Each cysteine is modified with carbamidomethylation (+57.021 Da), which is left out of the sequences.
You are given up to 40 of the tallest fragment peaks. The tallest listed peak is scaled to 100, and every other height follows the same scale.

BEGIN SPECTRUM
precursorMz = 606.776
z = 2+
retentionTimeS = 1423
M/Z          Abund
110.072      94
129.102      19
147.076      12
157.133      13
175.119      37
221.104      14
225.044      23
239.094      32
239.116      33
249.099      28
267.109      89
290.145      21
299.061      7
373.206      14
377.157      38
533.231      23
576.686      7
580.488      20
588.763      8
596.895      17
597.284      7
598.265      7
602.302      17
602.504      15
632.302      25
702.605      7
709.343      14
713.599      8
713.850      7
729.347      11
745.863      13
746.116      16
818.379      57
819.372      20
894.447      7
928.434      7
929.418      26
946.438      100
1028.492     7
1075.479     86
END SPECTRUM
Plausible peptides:
1. HEQWVNEDR (0.99)
Mods: none
Formula: C51H73N17O18
Calculated mass: 1211.5319 Da
Matched intensity: 67%
Source protein: Mitotic checkpoint serine/threonine-protein kinase BUB1 (BUB1, O43683)
Residues: 265-273
Species: Homo sapiens
Neutral mass: 1211.537 Da
Annotated peaks: imm. H 110.072, y1 175.119, a2 239.116, b2-18 249.099, b2 267.109, y2 290.145, b3-18 377.157, y4 533.231, precursor-17^2 598.265, y5 632.302, y6 818.379, y7-18 928.434, y7-17 929.418, y7 946.438, y8 1075.479

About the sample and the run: The sample was sourced from Homo sapiens. Proteins were proteolysed with trypsin. Fragmentation was done with HCD.